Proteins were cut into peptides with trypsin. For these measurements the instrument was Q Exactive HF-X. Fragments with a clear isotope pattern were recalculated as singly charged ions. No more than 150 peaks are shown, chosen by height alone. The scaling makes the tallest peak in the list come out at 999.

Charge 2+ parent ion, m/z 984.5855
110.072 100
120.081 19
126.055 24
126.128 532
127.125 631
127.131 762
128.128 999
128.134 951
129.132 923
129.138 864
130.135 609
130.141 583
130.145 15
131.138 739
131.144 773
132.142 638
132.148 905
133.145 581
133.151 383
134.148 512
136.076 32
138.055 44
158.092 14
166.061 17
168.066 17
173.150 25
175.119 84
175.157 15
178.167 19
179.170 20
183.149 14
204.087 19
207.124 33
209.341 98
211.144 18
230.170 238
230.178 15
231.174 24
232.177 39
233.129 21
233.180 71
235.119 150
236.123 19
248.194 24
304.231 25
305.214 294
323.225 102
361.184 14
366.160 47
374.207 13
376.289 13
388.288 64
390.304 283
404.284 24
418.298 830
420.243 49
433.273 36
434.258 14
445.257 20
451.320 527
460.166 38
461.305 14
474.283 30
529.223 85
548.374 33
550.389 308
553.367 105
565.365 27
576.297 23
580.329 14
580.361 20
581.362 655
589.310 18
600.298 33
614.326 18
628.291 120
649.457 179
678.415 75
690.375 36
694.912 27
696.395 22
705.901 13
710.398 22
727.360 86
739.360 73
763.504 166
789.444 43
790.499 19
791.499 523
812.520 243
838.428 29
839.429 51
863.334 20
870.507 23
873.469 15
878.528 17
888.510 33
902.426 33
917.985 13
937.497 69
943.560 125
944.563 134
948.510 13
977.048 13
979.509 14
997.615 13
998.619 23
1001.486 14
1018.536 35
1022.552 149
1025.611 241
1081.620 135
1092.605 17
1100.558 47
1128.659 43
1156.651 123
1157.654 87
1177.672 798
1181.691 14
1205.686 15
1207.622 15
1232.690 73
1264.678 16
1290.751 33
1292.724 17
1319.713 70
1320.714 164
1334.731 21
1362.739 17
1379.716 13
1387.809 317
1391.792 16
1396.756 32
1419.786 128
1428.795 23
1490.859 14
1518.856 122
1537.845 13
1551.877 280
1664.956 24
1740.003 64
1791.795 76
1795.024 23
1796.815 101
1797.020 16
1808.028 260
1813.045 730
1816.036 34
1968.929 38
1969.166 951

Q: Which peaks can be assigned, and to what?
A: 451.320 (y1+ +K(tmtpro)), 550.389 (y2+ +V), 649.457 (y3+ +V), 812.520 (y4+ +Y), 943.560 (y5+ +M), 1177.672 (y7+ +PH), 1290.751 (y8+ +L), 1387.809 (y9+ +P), 418.298 (b1+ +(tmtpro)-I), 581.362 (b2+ +Y), 678.415 (b3+ +P), 791.499 (b4+ +L), 1025.611 (b6+ +PH), 1156.651 (b7+ +M), 1319.713 (b8+ +Y), 390.304 (a1+), 553.367 (a2+), 763.504 (a4+), 997.615 (a6+), 1128.659 (a7+), 183.149 (internal PL-CO), 207.124 (internal PH-CO), 211.144 (internal PL), 235.119 (internal PH), 366.160 (internal PHM), 374.207 (internal YPL), 445.257 (internal PLPH), 529.223 (internal PHMY), 576.297 (internal PLPHM), 628.291 (internal PHMYV), 727.360 (internal PHMYVV), 739.360 (internal PLPHMY), 110.072 (Imm-H), 136.076 (Imm-Y), 305.214 (intact tag), 126.128 (reporter ion), 127.125 (reporter ion), 127.131 (reporter ion), 128.128 (reporter ion), 128.134 (reporter ion), 129.132 (reporter ion), 129.138 (reporter ion), 130.135 (reporter ion), 130.141 (reporter ion), 130.145 (reporter ion), 131.138 (reporter ion), 131.144 (reporter ion), 132.142 (reporter ion), 132.148 (reporter ion), 133.145 (reporter ion), 133.151 (reporter ion), 134.148 (reporter ion), 236.123 (internal PH isotope), 944.563 (y5+ isotope), 1157.654 (b7+ isotope)

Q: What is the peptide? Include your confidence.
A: (tmtpro)-IYPLPHMYVVK(tmtpro) (0.99)

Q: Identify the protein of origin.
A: Succinate dehydrogenase [ubiquinone] iron-sulfur subunit, mitochondrial (SDHB, A0A9F2R9W7), residues 57 to 67.